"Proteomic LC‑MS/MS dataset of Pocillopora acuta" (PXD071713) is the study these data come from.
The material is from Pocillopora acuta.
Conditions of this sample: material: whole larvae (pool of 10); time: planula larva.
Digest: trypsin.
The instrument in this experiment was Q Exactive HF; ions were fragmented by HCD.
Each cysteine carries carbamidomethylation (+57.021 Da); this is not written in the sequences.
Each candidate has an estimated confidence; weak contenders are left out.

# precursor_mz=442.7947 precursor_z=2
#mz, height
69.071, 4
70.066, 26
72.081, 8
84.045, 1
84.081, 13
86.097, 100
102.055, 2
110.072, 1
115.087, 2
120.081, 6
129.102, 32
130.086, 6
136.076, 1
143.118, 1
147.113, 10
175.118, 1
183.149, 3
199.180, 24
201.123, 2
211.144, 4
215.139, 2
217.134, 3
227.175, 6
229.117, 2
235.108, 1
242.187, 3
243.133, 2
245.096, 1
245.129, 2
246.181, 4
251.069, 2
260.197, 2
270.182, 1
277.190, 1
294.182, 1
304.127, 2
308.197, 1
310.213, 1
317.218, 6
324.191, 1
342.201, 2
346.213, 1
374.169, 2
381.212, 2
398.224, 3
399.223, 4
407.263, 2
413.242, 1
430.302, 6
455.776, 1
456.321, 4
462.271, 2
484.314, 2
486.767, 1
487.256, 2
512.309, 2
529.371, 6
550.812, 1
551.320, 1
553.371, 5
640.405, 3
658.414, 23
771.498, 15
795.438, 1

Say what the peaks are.
72.081	imm. V
84.045	imm. E-H2O
84.081	imm. K-NH3
86.097	imm. L/I
102.055	imm. E
129.102	y1-H2O
130.086	y1-NH3
147.113	y1
199.180	a2
201.123	int EV-CO
215.139	int LE-CO
227.175	b2
229.117	int EV
242.187	y2-H2O
243.133	int LE
260.197	y2
270.182	int VLG
317.218	y3
324.191	int LEV-H2O
342.201	int LEV
399.223	int EVLG
430.302	y4
529.371	y5
640.405	y6-H2O
658.414	y6
771.498	y7

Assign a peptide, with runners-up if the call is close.
ILEVLGIK, 95%

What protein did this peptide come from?
Uncharacterized protein (pdam_00014596, A0A3M6UHE3, Pocillopora damicornis), residues 147 to 154.